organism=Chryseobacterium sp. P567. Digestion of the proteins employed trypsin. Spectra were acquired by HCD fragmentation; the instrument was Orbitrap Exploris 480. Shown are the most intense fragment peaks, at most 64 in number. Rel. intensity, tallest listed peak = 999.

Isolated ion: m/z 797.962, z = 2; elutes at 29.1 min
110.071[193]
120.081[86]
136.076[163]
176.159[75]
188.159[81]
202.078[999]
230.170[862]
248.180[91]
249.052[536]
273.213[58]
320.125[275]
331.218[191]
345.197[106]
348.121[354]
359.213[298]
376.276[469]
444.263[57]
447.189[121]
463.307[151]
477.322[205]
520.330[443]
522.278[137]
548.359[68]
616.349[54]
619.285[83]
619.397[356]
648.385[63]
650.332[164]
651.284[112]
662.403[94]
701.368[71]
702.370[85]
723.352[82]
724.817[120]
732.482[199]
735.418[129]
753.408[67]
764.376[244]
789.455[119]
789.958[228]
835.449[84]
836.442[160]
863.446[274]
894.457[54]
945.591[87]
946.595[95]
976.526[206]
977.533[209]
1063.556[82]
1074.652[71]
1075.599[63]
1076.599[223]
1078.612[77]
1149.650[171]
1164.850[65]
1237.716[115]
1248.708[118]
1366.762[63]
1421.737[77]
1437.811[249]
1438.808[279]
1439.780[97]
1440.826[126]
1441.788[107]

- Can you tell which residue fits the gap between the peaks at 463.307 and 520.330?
  The residue mass of glycine (G) is 57.021, which matches the gap of 57.023.

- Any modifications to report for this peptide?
  Yes, specifically a TMT 6/10/11-plex tag on the N-terminus and a TMT 6/10/11-plex tag on K10.

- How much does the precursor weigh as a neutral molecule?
  1593.909 Da, which is the difference m/z − 1.00728 multiplied by 2.

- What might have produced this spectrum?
  [TMT6plex]-EYQNVIVGSK[TMT6plex]
Match confidence: high

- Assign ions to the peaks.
  immonium Y: 136.076
cleaved tag: 230.170
a1: 331.218
b1: 359.213
y1: 376.276
y2: 463.307
y3: 520.330
b2: 522.278
y4: 619.397
b3: 650.332
y5: 732.482
b4: 764.376
precursor-NH3^2: 789.455
a5: 835.449
b5: 863.446
y7: 945.591
y7 13C: 946.595
b6: 976.526
b6 13C: 977.533
b7: 1075.599

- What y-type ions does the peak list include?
  y1, y2, y3, y4, y5 and y7.

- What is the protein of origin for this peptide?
  DNA-directed RNA polymerase subunit beta' (rpoC, A0A1Z3W9B4, Chryseobacterium indologenes), residues 1405 to 1414; the same sequence is also encoded elsewhere (other genes: 1).

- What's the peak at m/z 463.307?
  m/z 463.307 is due to y2, that is, the last 2 residues (SK), charge 1+.